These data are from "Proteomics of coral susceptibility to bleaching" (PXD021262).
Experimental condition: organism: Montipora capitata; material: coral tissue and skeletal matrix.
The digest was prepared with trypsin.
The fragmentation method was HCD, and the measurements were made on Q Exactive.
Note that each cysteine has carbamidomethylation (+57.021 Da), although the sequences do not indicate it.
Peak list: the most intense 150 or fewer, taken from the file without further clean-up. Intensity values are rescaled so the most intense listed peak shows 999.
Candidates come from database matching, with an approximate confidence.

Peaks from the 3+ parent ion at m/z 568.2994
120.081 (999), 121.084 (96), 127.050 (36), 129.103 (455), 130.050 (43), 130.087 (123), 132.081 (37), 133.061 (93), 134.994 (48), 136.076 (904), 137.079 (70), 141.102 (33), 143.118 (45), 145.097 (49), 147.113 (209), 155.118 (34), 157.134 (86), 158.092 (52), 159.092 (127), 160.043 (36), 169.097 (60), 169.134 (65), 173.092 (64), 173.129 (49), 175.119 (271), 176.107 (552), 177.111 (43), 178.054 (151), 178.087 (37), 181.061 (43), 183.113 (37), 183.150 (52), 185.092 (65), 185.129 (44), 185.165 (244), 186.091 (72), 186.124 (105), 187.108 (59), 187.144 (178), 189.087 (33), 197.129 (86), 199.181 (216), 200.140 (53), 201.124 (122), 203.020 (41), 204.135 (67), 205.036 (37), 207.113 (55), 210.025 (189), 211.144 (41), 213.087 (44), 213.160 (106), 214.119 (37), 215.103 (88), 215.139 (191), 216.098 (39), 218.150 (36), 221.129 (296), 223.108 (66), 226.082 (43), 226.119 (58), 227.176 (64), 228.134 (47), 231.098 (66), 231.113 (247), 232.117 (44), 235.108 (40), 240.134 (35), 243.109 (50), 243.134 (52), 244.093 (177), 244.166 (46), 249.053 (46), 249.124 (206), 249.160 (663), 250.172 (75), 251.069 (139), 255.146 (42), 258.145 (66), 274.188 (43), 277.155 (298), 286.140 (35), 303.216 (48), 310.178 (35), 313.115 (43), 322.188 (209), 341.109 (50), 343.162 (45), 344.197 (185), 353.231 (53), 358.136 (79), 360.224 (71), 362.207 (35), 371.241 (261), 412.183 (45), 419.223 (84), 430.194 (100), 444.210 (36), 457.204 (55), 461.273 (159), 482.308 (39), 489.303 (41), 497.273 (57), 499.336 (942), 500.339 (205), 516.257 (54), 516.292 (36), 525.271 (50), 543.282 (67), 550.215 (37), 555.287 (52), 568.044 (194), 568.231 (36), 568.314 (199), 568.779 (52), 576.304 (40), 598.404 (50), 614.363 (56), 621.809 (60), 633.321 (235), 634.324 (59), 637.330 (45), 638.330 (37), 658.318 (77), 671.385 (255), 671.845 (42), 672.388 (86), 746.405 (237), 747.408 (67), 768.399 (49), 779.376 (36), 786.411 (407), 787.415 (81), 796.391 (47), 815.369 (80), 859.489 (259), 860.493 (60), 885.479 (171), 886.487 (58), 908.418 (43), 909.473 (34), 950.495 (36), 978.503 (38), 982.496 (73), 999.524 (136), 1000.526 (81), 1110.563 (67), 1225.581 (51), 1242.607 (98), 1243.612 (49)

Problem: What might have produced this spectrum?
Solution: FTLVDQNVDGDPVRK
Chance of being right: 0.99

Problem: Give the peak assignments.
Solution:
- imm F, 120.081
- y4, 499.336
- y1-18, 129.103
- y7, 786.411
- a2, 221.129
- y6, 671.385
- b2-18, 231.113
- y1, 147.113
- b2, 249.124
- y4 isotope, 500.339
- b3-18, 344.197
- y8, 885.479
- b4, 461.273
- y9, 999.524
- y1-17, 130.087
- y11, 1242.607
- imm F isotope, 121.084
- y6 isotope, 672.388
- y7 isotope, 787.415
- y9 isotope, 1000.526
- internal-DQN, 358.136
- y4^2, 250.172
- y9-17, 982.496
- y10-17, 1110.563
- y11^2, 621.809
- y8 isotope, 886.487
- y5, 614.363
- internal-VDQN, 457.204
- internal-PVR, 353.231
- y10-18^2, 555.287
- y11-17, 1225.581
- y11 isotope, 1243.612
- y7-18, 768.399
- y2, 303.216
- internal-VDQ, 343.162
- b2-18 isotope, 232.117
- b5, 576.304
- y4-17, 482.308
- b3, 362.207

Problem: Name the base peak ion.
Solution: m/z 120.081 is assigned as imm F, that is, the immonium ion of phenylalanine.

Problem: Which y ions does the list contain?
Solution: y1, y2, y4, y5, y6, y7, y8, y9 and y11.